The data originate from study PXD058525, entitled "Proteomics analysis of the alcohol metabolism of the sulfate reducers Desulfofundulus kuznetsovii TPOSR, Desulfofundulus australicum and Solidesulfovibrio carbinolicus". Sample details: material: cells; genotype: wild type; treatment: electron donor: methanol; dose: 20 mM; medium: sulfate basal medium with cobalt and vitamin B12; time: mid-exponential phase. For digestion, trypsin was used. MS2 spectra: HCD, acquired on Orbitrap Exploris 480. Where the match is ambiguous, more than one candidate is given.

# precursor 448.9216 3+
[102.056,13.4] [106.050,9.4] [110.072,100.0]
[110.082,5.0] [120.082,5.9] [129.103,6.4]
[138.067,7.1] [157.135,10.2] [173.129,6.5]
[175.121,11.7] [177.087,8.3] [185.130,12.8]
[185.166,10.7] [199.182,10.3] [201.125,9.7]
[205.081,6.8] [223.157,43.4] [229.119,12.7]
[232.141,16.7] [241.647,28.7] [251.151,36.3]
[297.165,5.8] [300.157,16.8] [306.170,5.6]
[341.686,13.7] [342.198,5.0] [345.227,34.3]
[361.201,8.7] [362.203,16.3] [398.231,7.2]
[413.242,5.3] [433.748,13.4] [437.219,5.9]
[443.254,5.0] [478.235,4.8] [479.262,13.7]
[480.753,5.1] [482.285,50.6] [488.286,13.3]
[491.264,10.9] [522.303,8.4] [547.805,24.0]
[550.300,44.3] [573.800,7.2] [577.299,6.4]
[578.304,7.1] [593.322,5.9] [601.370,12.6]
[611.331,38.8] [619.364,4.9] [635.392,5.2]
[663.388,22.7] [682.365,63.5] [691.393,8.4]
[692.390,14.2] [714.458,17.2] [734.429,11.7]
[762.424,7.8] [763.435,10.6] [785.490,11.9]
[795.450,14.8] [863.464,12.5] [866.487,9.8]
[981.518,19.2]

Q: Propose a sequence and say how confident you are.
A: HLLDALAEHLGR
Confidence: firm
Alternative assignments: nothing close

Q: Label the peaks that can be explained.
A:
immonium H	110.072
y6	682.365
y4	482.285
b5	550.300
a2	223.157
y5	611.331
b2	251.151
y3	345.227
y4(2+)	241.647
y10(2+)	547.805
b6	663.388
y9	981.518
int LDA	300.157
y2	232.141
y7	795.450
y6(2+)	341.686
b4	479.262
y8(2+)	433.748
immonium E	102.056
int LD	229.119
b8	863.464
b7	734.429
y1	175.121
y9(2+)	491.264
y8	866.487
int LD-CO	201.125
a5	522.303
y7(2+)	398.231
y5-H2O	593.322
int EHLG	437.219
y5-H2O(2+)	297.165
y5(2+)	306.170
int LLDA	413.242
a6	635.392
Likely also present: IALLLAER (2+), giving b2 185.130, y4 488.286, y5 601.370, y6 714.458, y7 785.490